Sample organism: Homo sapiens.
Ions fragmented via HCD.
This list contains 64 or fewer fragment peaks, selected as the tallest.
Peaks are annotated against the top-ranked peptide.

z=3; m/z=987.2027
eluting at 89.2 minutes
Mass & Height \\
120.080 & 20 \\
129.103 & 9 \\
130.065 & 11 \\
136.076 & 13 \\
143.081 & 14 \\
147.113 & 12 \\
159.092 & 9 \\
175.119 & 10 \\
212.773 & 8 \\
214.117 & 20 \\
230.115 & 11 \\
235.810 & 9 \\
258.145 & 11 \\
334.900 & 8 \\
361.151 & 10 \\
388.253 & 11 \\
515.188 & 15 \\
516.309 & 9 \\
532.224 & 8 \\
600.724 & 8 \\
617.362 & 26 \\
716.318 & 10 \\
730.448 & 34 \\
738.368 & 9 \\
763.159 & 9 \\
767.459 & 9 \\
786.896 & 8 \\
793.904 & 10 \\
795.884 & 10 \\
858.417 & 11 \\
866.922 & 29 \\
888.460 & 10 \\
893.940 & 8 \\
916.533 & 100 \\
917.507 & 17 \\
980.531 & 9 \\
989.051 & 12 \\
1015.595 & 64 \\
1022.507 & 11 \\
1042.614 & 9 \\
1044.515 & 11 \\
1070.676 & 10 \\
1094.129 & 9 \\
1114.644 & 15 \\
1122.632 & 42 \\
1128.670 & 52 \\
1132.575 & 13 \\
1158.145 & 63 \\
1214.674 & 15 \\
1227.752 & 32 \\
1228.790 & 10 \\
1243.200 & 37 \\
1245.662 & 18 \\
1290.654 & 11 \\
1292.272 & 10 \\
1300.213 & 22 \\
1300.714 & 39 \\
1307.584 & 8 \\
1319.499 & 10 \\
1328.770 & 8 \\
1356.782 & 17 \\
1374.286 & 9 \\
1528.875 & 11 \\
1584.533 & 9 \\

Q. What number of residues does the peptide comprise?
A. The peptide is 28 residues long.

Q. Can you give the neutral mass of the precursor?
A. Take the m/z, subtract 1.00728, multiply what remains by 3, and you get 2958.586 Da.

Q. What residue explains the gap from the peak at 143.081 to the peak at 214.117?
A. That is a gap of 71.036, so it matches alanine (A) (residue mass 71.037).

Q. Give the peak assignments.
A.
- 147.11: y1
- 388.25: y3
- 516.31: y4
- 617.36: y5
- 730.45: y6
- 916.53: y7
- 1015.60: y8
- 1128.67: y9
- 1227.75: y10
- 1356.78: y11
- 989.05: y17²⁺
- 1094.13: y19²⁺
- 1122.63: y20²⁺
- 1158.15: y21²⁺
- 1214.67: y22²⁺
- 1243.20: y23²⁺
- 1300.21: y24²⁺
- 143.08: b2
- 214.12: b3
- 361.15: b4
- 532.22: b6
- 1290.65: b14
- 738.37: b16²⁺
- 866.92: b18²⁺
- 129.10: y1-H2O
- 258.15: y2-NH3
- 980.53: y17-NH3²⁺
- 515.19: b6-NH3
- 793.90: b17-NH3²⁺
- 858.42: b18-NH3²⁺
- 230.12: internal TQ
- 159.09: imm. W
- 1300.71: y24²⁺ M+1

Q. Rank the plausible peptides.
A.
1. AAAM[Oxidation]NGLAGPLHGLANQEVLVWLTQLQK (prob. 99%)

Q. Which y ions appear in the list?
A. y1, y3, y4, y5, y6, y7, y8, y9, y10, y11, y17, y19, y20, y21, y22, y23 and y24.

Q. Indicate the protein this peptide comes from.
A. Citrate synthase, mitochondrial (CS, O75390), residues 290 to 317.

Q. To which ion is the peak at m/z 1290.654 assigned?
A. mz=1290.654; ion=b14; description=the first 14 residues (AAAMNGLAGPLHGL), charge 1+

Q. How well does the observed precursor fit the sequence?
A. Against the calculated m/z of 987.1989, the error is +3.8 ppm.